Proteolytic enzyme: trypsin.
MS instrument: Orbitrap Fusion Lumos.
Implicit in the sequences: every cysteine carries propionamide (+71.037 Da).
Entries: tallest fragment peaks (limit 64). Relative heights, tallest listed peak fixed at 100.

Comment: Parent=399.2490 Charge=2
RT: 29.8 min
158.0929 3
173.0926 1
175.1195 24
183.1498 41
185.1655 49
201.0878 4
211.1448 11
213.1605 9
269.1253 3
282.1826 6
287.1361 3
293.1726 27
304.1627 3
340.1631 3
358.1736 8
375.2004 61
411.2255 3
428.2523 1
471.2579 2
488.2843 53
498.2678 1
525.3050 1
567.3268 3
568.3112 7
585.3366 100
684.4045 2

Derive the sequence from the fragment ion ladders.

Precursor m/z = 399.2490, charge = 2+, neutral mass = 796.483 Da.

y ions in order from the C-terminus, measured from water plus a proton (19.018):
y1 175.1195: +156.1017 = R
y2 304.1627: +129.0432 = E
y3 375.2004: +71.0377 = A
y4 488.2843: +113.0839 = L/I
y5 585.3366: +97.0523 = P
y6 684.4045: +99.0679 = V
Mass difference, last y ion to MH+: 113.09 = L/I

Matched to IVPIAER, 796.481 Da calc. The masses do not tell L from I, so that choice is not read from the ladders.

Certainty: 0.99
Fragment annotation:
* 585.3366 = y5+
* 375.2004 = y3+
* 488.2843 = y4+
* 185.1655 = a2+
* 183.1498 = int. PI-CO
* 293.1726 = y5++
* 175.1195 = y1+
* 211.1448 = int. PI
* 213.1605 = b2+
* 358.1736 = y3-NH3+
* 568.3112 = y5-NH3+
* 282.1826 = int. PIA
* 201.0878 = int. AE
* 304.1627 = y2+
* 287.1361 = y2-NH3+
* 158.0929 = y1-NH3+
* 411.2255 = int. PIAE
* 567.3268 = y5-H2O+
* 471.2579 = y4-NH3+
* 684.4045 = y6+
* 173.0926 = int. AE-CO